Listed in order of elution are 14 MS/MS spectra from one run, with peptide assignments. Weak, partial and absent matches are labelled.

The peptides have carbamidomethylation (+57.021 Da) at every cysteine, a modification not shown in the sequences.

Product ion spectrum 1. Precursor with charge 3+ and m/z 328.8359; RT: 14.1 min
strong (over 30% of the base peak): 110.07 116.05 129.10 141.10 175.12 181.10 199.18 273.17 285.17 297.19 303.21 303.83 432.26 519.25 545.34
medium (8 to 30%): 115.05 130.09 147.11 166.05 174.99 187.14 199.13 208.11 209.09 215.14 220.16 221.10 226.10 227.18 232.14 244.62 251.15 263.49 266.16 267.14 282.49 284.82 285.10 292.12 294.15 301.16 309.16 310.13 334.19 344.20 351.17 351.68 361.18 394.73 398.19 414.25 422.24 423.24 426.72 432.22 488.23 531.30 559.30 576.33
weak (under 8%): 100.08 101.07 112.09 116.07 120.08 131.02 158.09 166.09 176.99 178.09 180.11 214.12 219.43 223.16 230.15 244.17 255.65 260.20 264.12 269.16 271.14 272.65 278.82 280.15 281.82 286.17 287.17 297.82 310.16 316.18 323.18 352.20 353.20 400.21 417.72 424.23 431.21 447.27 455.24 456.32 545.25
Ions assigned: no ion series assigned
Ranked matches: unidentified

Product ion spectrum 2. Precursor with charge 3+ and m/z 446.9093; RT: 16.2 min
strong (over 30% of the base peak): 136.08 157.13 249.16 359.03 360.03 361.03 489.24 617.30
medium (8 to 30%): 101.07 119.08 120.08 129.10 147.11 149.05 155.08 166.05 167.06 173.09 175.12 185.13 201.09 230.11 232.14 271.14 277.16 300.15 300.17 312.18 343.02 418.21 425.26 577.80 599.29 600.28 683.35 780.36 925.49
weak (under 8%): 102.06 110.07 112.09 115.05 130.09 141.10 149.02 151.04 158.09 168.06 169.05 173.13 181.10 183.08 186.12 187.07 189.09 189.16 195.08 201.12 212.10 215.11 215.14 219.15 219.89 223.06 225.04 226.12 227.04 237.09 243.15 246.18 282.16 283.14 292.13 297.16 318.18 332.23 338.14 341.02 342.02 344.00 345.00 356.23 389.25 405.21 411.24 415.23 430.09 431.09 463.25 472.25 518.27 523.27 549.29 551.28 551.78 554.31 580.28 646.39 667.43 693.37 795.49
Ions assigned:
ion	m/z
imm. Q	101.07
imm. E	102.06
imm. H	110.07
imm. R-NH3	112.09
a2	157.13
y1-NH3	158.09
y1	175.12
b2	185.13
y2	312.18
y3	425.26
y6^2	463.25
y7-H2O^2	518.27
y4	554.31
y8^2	577.80
y5	683.35
y6	925.49
Ranked matches:
- AITQK[+114.0429]EEIHR (95%)
PTMs: a diglycine remnant of ubiquitin on K5
Calculated mass: 1337.7052 Da
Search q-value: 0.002

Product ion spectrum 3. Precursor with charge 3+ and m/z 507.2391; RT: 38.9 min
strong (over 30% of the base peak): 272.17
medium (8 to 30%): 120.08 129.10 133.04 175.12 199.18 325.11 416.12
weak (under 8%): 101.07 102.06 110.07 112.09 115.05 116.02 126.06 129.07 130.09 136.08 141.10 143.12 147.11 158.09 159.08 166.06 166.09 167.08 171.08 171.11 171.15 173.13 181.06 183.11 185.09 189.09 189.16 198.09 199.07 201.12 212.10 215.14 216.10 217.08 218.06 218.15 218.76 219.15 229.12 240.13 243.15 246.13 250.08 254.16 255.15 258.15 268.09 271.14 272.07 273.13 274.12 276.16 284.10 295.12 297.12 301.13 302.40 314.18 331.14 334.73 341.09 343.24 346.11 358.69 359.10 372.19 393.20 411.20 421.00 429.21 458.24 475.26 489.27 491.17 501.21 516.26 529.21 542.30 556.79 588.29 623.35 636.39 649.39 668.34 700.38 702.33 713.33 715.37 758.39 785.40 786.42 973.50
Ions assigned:
ion	m/z
a1	102.06
imm. R-NH3	112.09
imm. C(cam)	133.04
y1-NH3	158.09
y1	175.12
a2	189.09
b2-H2O	199.07
b2	217.08
y2-H2O	254.16
y2-NH3	255.15
y2	272.17
CGL internal	331.14
b3-H2O	359.10
b4-H2O	416.12
K[+114.0429]AD internal	429.21
y4	458.24
CGLC internal	491.17
CLK[+114.0429] internal	516.26
b5-H2O	529.21
LK[+114.0429]AD internal	542.30
y5	700.38
y7	973.50
Ranked matches:
- ESCGLCLK[+114.0429]ADPR (85%)
- something unlisted (15%)
PTMs: a diglycine remnant of ubiquitin on K8
Calculated mass: 1518.6919 Da
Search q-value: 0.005

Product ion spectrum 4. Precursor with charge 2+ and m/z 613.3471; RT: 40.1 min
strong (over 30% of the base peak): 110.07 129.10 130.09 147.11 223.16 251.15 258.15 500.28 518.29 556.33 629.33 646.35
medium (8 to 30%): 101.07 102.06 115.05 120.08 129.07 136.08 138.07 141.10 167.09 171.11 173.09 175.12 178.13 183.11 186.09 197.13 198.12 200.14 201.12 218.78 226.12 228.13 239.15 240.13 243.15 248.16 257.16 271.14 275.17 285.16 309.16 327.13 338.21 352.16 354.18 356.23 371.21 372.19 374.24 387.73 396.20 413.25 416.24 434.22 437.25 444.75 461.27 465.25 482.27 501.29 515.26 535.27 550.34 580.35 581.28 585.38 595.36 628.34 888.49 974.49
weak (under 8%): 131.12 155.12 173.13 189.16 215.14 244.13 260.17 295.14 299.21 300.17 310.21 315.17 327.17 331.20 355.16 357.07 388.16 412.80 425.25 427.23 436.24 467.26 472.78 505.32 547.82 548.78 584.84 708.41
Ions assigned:
ion	m/z
imm. Q	101.07
y1-H2O	129.10
y1-NH3	130.09
y1	147.11
a2	197.13
GSV-H2O internal	226.12
GSV internal	244.13
y2-H2O	257.16
y2-NH3	258.15
y2	275.17
a3	310.21
y6-NH3^2	315.17
b3	338.21
y3-H2O	356.23
QGSV internal	372.19
y3	374.24
y7-NH3^2	436.24
y7^2	444.75
y4	461.27
b8-H2O^2	467.26
y5-H2O	500.28
y8^2	501.29
K[+114.0429]QGS internal	515.26
y5	518.29
b4	580.35
y6-H2O	628.34
y6-NH3	629.33
y6	646.35
b5	708.41
y7	888.49
Ranked matches:
- [-17.0265]-QLLK[+114.0429]QGSVQK (98%)
PTMs: cyclisation to pyroglutamate on the N-terminus and a diglycine remnant of ubiquitin on K4
Calculated mass: 1224.6826 Da
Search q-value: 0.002

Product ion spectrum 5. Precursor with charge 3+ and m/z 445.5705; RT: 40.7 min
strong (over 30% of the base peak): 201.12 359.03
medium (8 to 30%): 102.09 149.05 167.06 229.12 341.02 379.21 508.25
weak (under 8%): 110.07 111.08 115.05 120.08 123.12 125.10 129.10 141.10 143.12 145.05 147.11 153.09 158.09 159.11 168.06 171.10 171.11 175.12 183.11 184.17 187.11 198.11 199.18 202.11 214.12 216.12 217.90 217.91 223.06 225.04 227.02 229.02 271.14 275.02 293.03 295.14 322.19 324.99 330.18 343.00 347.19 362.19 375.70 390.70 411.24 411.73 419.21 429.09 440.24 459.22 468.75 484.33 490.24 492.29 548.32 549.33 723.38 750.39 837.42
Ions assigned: no ion series assigned
Ranked matches: unknown

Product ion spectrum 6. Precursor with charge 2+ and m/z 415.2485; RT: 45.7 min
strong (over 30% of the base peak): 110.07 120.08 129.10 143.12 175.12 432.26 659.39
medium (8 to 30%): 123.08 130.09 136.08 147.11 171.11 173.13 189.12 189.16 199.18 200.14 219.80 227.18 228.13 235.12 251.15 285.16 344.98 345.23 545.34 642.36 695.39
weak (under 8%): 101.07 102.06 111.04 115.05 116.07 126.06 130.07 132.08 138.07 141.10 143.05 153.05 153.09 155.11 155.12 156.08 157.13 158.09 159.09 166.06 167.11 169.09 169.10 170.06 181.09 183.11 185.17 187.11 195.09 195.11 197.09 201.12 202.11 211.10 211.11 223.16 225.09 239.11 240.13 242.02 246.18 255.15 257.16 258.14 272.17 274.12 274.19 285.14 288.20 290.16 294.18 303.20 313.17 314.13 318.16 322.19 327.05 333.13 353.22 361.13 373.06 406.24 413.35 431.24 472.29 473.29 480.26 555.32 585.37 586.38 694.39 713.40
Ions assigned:
ion	m/z
a2	143.12
y1-NH3	158.09
b2	171.11
y1	175.12
SAV-H2O internal	240.13
a3	257.16
SAV internal	258.14
y2	274.19
b3	285.16
y3	345.23
parent-H2O^2	406.24
y4	432.26
y5	545.34
y6-NH3	642.36
y6	659.39
Ranked matches:
- GLNISAVR (90%)
PTMs: none
Calculated mass: 828.4818 Da
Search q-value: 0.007

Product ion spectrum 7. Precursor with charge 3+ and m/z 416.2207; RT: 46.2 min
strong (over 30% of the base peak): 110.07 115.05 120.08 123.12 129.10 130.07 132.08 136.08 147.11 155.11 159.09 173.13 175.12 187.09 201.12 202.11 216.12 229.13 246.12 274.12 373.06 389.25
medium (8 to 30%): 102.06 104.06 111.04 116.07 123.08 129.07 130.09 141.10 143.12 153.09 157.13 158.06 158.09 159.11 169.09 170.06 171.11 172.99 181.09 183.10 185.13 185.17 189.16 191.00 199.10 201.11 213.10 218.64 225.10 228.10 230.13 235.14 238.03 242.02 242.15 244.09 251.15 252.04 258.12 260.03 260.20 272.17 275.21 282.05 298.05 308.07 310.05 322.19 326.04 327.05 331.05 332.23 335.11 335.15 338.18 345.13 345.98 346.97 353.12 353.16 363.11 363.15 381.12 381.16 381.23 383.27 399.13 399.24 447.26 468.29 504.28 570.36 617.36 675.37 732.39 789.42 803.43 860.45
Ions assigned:
ion	m/z
y1-H2O	129.10
y1-NH3	130.09
y1	147.11
imm. W	159.09
a2	173.13
b2	201.12
y2	389.25
y3	504.28
y4	617.36
y5	732.39
y6	789.42
y7	860.45
Ranked matches:
- ISWAGDLDK[+114.0429]K (98%)
PTMs: a diglycine remnant of ubiquitin on K9
Calculated mass: 1245.6354 Da
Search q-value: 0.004

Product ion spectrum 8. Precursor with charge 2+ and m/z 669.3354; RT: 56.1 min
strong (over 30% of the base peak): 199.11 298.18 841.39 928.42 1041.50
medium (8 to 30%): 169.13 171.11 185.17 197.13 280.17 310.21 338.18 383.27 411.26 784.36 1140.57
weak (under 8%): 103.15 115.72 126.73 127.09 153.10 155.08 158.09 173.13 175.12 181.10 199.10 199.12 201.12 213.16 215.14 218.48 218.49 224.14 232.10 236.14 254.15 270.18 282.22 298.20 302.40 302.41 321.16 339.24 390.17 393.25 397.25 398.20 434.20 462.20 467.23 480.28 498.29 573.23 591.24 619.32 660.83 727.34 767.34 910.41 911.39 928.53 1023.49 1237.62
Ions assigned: no ion series assigned
Ranked matches: no peptide assigned

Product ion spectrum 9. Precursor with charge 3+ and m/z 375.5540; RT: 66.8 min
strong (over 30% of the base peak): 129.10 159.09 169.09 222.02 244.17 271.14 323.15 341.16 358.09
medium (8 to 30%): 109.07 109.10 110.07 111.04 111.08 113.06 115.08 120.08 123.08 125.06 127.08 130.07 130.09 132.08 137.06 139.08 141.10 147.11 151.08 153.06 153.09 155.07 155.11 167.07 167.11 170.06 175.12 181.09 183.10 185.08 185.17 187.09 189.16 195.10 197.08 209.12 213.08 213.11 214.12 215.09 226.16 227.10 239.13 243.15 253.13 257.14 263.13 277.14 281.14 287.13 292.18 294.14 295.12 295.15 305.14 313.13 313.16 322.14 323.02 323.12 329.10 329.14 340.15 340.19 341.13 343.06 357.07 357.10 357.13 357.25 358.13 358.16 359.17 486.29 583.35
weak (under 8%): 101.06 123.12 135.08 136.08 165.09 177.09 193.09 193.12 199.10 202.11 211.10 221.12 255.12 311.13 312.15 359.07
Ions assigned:
ion	m/z
y1-H2O	129.10
y1-NH3	130.09
y1	147.11
imm. W	159.09
y2-H2O	226.16
y2	244.17
y5^2	292.18
y3	357.25
y4	486.29
y5	583.35
Ranked matches:
- LK[+114.0429]WPELPK (85%)
- something unlisted (15%)
PTMs: a diglycine remnant of ubiquitin on K2
Calculated mass: 1123.6390 Da
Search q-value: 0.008

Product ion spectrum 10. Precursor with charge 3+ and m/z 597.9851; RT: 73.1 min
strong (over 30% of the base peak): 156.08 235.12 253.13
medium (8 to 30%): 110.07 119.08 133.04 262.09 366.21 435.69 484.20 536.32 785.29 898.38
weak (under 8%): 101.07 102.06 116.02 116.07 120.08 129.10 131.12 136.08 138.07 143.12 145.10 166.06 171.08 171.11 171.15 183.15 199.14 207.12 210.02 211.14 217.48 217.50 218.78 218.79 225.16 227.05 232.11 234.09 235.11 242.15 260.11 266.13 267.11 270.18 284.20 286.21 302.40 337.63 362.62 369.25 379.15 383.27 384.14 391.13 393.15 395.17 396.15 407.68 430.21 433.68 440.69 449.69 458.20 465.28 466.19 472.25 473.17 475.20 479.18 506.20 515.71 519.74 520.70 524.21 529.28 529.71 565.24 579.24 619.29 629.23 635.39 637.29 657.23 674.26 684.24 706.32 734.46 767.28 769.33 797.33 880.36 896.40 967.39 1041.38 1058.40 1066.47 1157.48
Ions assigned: no ion series assigned
Ranked matches: unassigned

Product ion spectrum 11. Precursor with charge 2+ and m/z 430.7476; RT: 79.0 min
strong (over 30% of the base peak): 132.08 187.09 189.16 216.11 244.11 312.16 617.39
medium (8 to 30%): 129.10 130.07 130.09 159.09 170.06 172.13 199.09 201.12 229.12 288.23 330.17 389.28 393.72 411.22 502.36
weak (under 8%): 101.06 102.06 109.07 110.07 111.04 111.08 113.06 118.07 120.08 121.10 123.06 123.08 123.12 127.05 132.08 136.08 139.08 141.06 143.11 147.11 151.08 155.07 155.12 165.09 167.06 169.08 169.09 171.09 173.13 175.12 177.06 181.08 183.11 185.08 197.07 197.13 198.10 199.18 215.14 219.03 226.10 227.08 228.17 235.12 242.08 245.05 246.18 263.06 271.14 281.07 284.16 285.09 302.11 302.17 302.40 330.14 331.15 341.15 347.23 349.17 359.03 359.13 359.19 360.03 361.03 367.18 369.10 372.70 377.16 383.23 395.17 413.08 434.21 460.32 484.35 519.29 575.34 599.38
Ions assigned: no ion series assigned
Ranked matches: not identified

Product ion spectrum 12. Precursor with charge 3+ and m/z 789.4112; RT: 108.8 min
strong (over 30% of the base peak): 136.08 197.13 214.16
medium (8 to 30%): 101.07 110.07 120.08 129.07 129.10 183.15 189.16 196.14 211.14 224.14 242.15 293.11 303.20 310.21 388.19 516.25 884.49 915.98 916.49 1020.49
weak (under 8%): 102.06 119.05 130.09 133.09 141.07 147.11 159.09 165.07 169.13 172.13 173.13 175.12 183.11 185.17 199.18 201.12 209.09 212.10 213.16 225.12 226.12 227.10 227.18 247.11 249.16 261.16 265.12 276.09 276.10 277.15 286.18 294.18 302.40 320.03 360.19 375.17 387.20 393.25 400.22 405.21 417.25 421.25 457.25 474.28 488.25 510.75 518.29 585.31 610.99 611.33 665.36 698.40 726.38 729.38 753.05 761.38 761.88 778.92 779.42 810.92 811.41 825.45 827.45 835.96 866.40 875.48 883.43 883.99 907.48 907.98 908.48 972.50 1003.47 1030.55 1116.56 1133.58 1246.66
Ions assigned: no ion series assigned
Ranked matches: no reliable match

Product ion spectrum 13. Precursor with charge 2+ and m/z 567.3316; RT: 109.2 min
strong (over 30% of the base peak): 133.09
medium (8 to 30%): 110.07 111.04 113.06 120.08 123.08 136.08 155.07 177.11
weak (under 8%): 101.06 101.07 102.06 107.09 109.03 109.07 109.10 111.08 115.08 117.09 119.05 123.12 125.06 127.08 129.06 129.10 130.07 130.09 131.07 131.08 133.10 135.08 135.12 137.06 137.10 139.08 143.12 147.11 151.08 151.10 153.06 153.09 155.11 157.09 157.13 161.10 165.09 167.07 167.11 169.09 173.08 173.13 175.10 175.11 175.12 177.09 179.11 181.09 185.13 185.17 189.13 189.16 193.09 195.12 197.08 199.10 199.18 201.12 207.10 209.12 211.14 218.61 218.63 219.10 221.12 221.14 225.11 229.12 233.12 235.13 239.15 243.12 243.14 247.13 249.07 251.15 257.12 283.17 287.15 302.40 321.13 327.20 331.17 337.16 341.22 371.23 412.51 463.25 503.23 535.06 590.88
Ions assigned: no ion series assigned
Ranked matches: none found

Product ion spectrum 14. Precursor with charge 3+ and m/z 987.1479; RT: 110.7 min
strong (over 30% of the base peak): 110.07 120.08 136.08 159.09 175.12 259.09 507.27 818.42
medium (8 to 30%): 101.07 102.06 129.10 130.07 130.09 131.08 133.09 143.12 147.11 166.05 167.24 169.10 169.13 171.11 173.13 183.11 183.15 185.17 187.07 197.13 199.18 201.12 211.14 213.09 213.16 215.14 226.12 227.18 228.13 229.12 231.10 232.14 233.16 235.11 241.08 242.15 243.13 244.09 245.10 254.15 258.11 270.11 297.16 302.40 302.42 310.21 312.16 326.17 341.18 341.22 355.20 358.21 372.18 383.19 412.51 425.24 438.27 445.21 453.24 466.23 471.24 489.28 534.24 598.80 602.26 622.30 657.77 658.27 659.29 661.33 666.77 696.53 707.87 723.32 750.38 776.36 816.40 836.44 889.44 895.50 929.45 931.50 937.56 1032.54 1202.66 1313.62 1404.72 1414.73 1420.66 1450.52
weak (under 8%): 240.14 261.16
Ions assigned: no ion series assigned
Ranked matches: no reliable match

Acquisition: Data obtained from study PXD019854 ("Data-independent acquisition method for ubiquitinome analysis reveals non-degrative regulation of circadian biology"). The sample analysed here came from Homo sapiens. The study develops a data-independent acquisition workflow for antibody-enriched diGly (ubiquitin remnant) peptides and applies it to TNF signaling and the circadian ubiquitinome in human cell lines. Cleavage enzyme: trypsin. Run on Q Exactive, fragmented with HCD.